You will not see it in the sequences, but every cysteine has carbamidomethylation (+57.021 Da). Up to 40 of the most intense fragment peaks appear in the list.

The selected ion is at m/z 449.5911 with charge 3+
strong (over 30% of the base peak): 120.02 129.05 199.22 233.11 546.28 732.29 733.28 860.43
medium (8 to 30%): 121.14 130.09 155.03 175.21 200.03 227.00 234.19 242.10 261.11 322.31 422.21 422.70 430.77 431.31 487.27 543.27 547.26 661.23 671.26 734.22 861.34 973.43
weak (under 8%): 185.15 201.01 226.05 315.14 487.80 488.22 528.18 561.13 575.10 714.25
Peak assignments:
ion	m/z
y(6)	732.29
a(2)	199.22
immonium F	120.02
y(4)	546.28
y(6) isotope	733.28
y(7)	860.43
y(1)	175.21
y(5)	661.23
y(7)++	430.77
y(5)-H2O++ or y(2)	322.31
y(4) isotope	547.26
b(4) or y(8)++	487.27
y(7)-NH3++ or y(7)-H2O++	422.21
y(8)	973.43
b(2)	227.00
y(6)-H2O	714.25
y(9)++	561.13
y(4)-H2O	528.18
Rank 1: LIFLKADSHFR
P(correct): 99%
Theoretical neutral mass: 1345.7507 Da | Cleavages seen: 7 of 10 | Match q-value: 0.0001 | Observed mass: 1345.751 Da | Stretches of unproven order: S8-F10

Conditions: This sample is of Mus musculus origin. The proteins underwent trypsin digestion. Fragment tolerance: 0.5 m/z.